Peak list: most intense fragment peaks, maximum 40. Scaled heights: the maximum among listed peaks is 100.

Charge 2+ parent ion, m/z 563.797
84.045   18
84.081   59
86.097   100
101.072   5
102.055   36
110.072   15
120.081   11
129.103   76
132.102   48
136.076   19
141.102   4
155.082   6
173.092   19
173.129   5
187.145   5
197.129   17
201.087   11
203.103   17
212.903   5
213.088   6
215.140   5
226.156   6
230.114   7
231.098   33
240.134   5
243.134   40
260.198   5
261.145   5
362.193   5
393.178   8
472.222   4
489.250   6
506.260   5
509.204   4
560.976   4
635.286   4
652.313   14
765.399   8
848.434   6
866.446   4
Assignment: KMTQYITEL
Certainty: very strong
Mods: none
Theoretical neutral mass: 1125.5740 Da
Measured neutral mass: 1125.579 Da
Order not shown by the fragments: K1-Q4
Fragment matches: 84.05 immonium E-H2O, 84.08 immonium K-NH3, 86.10 immonium L/I, 101.07 immonium Q, 102.06 immonium E, 132.10 y1, 136.08 immonium Y, 243.13 y2-H2O, 261.15 y2, 362.19 y3, 393.18 internal TQY, 472.22 b4-NH3, 489.25 b4, 506.26 internal TQYI, 635.29 b5-NH3, 652.31 b5, 765.40 b6, 848.43 b7-H2O, 866.45 b7

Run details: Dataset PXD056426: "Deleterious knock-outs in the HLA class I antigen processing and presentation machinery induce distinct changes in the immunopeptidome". Species of origin: Homo sapiens. Experimental condition: strain: HAP1; material: cultured cells; extract: HLA class I immunopeptides (W6/32 immunoprecipitation). The spectra come from peptides that were not subjected to protease digestion. Acquisition: HCD on Q Exactive HF.